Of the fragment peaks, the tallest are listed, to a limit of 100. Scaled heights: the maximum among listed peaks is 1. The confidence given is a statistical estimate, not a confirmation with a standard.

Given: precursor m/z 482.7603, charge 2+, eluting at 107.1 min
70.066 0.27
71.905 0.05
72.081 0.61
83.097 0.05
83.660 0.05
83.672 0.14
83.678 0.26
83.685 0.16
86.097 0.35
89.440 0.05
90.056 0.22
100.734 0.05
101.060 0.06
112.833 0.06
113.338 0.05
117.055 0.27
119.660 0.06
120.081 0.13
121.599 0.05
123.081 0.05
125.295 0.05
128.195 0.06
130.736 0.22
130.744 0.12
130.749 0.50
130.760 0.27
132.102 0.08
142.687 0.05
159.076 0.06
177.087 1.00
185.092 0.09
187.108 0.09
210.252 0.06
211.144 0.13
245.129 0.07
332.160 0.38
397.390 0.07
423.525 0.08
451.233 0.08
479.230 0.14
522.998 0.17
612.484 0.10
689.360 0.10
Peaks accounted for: 90.06 y1 +A, 177.09 y2 +S, 185.09 b2 +SP, 332.16 b3 +F, 479.23 b4 +F, 689.36 b6 +PL, 159.08 y2-H2O, 451.23 a4, 187.11 int. VS, 211.14 int. PL, 245.13 int. PF, 70.07 imm(P), 72.08 imm(V), 86.10 imm(L/I), 120.08 imm(F)
Leading candidate: SPFFPLVSA
Certainty: very strong
Mods: none
Formula: C48H69N9O12
Precursor mass error: -0.5 ppm
Backbone bonds with an ion: 6 of 8
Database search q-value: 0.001
Source protein: Testis-expressed protein 10 (TEX10, Q9NXF1)
Position in protein: 135-143
Taxon: Homo sapiens
Measured neutral mass: 963.506 Da
Residues the ladder does not order: S1-P2, P5-L6

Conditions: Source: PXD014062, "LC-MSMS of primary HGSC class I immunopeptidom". The sample originates from Homo sapiens. The sample: material: ovarian tumor tissue; clinical group: high-grade serous ovarian carcinoma; extract: MHC class I immunoprecipitated peptides (W6/32). Enzyme: none (no digestion step). Data were collected on Q Exactive HF.